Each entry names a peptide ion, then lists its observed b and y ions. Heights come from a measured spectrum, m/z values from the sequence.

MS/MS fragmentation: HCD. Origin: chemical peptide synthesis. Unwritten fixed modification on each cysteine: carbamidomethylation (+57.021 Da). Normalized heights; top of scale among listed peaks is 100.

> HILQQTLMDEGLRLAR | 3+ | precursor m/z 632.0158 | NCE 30
175.12 : 8 = y1
251.15 : 29 = b2
343.23 : 4 = y6^2+
361.20 : 1 = b6^2+
364.23 : 3 = b3
407.75 : 13 = y7^2+
492.29 : 1 = b4
587.32 : 1 = y10^2+
637.85 : 6 = y11^2+
701.88 : 8 = y12^2+
721.40 : 1 = b6
765.91 : 19 = y13^2+
814.49 : 5 = y7
822.45 : 100 = y14^2+
878.99 : 24 = y15^2+
1080.55 : 3 = b9

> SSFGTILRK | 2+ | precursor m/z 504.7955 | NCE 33
147.11 : 3 = y1
175.07 : 17 = b2
265.19 : 1 = y4^2+
303.21 : 6 = y2
315.72 : 4 = y5^2+
322.14 : 1 = b3
344.23 : 9 = y6^2+
379.16 : 2 = b4
416.30 : 16 = y3
417.76 : 37 = y7^2+
431.74 : 1 = b8^2+
461.28 : 15 = y8^2+
480.21 : 1 = b5
529.38 : 20 = y4
630.43 : 27 = y5
687.45 : 100 = y6
834.52 : 39 = y7
862.48 : 1 = b8
921.55 : 3 = y8

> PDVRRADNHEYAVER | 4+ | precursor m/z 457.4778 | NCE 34
175.12 : 37 = y1
202.12 : 1 = y3^2+
213.09 : 8 = b2
237.64 : 1 = y4^2+
304.16 : 28 = y2
312.68 : 1 = b5^2+
319.17 : 2 = y5^2+
354.51 : 17 = b9^3+
397.53 : 27 = b10^3+
403.23 : 55 = y3
405.71 : 43 = b7^2+
451.88 : 6 = b11^3+
452.22 : 7 = y7^2+
462.74 : 68 = b8^2+
468.26 : 1 = b4
474.27 : 100 = y4
475.56 : 1 = b12^3+
531.27 : 75 = b9^2+
538.94 : 4 = y13^3+
551.60 : 1 = b14^3+
577.28 : 2 = y14^3+
595.79 : 33 = b10^2+
602.27 : 1 = y10^2+
624.36 : 1 = b5
637.33 : 67 = y5
677.32 : 4 = b11^2+
712.84 : 4 = b12^2+
766.37 : 15 = y6
810.42 : 3 = b7
924.46 : 2 = b8

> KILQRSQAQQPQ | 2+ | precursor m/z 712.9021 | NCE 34
147.08 : 16 = y1
242.19 : 3 = b2
244.13 : 100 = y2
355.27 : 1 = b3
372.19 : 3 = y3
427.76 : 1 = b7^2+
463.28 : 2 = b8^2+
500.25 : 1 = y4
527.31 : 9 = b9^2+
571.28 : 1 = y5
591.34 : 21 = b10^2+
592.31 : 1 = y10^2+
639.43 : 3 = b5
639.87 : 4 = b11^2+
699.34 : 1 = y6
726.46 : 1 = b6
854.52 : 4 = b7
925.56 : 6 = b8
942.48 : 2 = y8
1053.62 : 15 = b9
1181.67 : 38 = b10
1183.62 : 7 = y10
1296.70 : 2 = y11

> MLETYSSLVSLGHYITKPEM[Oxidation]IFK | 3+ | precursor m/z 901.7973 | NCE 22
147.11 : 10 = y1
245.13 : 55 = b2
374.17 : 29 = b3
475.22 : 18 = b4
638.29 : 16 = b5
711.88 : 8 = y11^2+
725.32 : 8 = b6
740.39 : 20 = y12^2+
796.93 : 11 = y13^2+
847.93 : 8 = b15^2+
889.98 : 49 = y15^2+
898.45 : 8 = b16^2+
946.52 : 14 = y16^2+
962.50 : 7 = b17^2+
990.04 : 27 = y17^2+
1024.50 : 9 = b9
1033.55 : 97 = y18^2+
1115.08 : 63 = y19^2+
1165.61 : 53 = y20^2+
1230.13 : 100 = y21^2+
1286.67 : 17 = y22^2+

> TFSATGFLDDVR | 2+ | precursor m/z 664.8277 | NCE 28
175.12 : 9 = y1
249.12 : 97 = b2
274.19 : 67 = y2
336.16 : 29 = b3
382.70 : 1 = y6^2+
407.19 : 7 = b4
411.21 : 1 = y7^2+
461.74 : 8 = y8^2+
497.25 : 1 = y9^2+
504.24 : 16 = y4
508.24 : 5 = b5
540.77 : 2 = y10^2+
565.26 : 2 = b6
614.30 : 2 = y11^2+
617.33 : 24 = y5
712.33 : 1 = b7
764.39 : 18 = y6
821.42 : 62 = y7
825.41 : 1 = b8
922.46 : 56 = y8
993.50 : 27 = y9
1055.47 : 1 = b10
1080.53 : 100 = y10
1227.60 : 1 = y11

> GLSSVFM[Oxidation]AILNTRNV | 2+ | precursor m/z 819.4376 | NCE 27
171.11 : 11 = b2
232.13 : 6 = y2
258.14 : 10 = b3
345.18 : 7 = b4
388.23 : 19 = y3
444.25 : 14 = b5
489.28 : 31 = y4
524.28 : 2 = y9^2+
591.31 : 5 = b6
597.82 : 16 = y10^2+
603.32 : 62 = y5
690.87 : 2 = y12^2+
703.88 : 4 = b13^2+
716.40 : 100 = y6
734.38 : 7 = y13^2+
738.35 : 6 = b7
760.90 : 4 = b14^2+
809.39 : 15 = b8
829.49 : 43 = y7
900.53 : 57 = y8
922.47 : 17 = b9
1035.55 : 7 = b10
1047.56 : 42 = y9
1149.60 : 4 = b11
1194.63 : 88 = y10
1250.64 : 2 = b12
1293.70 : 9 = y11
1380.73 : 5 = y12
1406.75 : 4 = b13
1467.76 : 3 = y13